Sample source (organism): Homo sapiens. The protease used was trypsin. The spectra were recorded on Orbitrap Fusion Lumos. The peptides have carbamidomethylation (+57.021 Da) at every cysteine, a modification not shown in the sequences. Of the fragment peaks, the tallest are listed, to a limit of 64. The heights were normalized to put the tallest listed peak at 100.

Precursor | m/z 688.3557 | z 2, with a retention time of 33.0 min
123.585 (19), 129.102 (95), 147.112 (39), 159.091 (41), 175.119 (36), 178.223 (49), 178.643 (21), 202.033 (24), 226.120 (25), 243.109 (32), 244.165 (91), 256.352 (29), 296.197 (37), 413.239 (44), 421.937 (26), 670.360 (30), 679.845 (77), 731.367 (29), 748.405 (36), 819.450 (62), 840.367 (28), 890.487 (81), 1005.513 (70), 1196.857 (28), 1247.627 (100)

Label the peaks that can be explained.
175.119 is y1+, 748.405 is y6+, 819.450 is y7+, 890.487 is y8+, 1005.513 is y9+, 1247.627 is y11+, 226.120 is b2-NH3+, 679.845 is prec-NH3++, 243.109 is internal NQ

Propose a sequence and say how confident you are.
1. KNQDAAQQFLGR (99%)

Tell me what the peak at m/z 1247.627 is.
The ion observed at m/z 1247.627 is y11+. It represents the last 11 residues (NQDAAQQFLGR), charge 1+.

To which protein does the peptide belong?
Spectrin beta chain, non-erythrocytic 2 (SPTBN2, O15020), residues 1262 to 1273.

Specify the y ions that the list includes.
y1, y6, y7, y8, y9 and y11.